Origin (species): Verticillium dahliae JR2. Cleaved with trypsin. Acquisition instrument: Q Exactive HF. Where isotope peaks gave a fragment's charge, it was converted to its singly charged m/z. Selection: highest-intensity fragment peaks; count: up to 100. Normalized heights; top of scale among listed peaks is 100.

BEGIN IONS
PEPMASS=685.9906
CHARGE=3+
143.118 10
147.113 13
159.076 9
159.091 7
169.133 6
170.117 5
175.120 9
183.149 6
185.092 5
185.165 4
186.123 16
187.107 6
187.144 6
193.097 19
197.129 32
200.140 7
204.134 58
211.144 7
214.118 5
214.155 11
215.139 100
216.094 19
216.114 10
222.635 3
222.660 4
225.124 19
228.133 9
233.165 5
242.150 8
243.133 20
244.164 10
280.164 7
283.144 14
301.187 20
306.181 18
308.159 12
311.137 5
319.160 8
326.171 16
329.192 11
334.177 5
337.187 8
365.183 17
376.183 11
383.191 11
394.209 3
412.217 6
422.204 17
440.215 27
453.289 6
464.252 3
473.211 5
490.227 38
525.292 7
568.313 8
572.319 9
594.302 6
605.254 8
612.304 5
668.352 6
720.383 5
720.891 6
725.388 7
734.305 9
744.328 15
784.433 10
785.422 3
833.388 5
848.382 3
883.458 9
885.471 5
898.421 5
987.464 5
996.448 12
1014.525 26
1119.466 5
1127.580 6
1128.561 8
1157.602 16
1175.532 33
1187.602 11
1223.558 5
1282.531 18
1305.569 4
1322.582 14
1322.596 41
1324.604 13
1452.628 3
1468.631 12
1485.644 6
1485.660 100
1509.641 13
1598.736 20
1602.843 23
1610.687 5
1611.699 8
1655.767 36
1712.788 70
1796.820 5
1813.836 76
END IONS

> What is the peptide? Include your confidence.
ELTGGIYFGDRIEDNGDGK, firm, 99%

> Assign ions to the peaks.
1485.660 is y13, 215.139 is a2, 1813.836 is y17, 1712.788 is y16, 204.134 is y2, 1322.596 is y12, 490.227 is y5, 1655.767 is y15, 1175.532 is y11, 440.215 is b5-H2O, 243.133 is b2, 1598.736 is y14, 225.124 is b2-H2O, 186.123 is y2-H2O, 326.171 is b3-H2O, 283.144 is internal YF-CO, 147.113 is y1, 1468.631 is y13-NH3, 383.191 is b4-H2O, 376.183 is y4, 228.133 is internal GGI, 159.076 is internal TG, 605.254 is y6, 319.160 is y3, 187.107 is y2-NH3, 1796.820 is y17-NH3, 334.177 is internal GIY, 898.421 is y17-H2O++, 311.137 is internal YF, 1305.569 is y12-NH3, 848.382 is y16-NH3++

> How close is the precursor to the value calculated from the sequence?
Error -2.2 ppm vs. calculated m/z 685.9921.

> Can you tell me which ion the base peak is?
Peak m/z 1485.660 -> y13: the last 13 residues (YFGDRIEDNGDGK), charge 1+.

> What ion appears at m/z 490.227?
That's y5 at m/z 490.227, in other words the last 5 residues (NGDGK), charge 1+.

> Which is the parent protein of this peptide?
3-isopropylmalate dehydrogenase (BJF96_g4458, A0AA44WK55), residues 137 to 155; the same sequence is also encoded elsewhere (other genes: 1).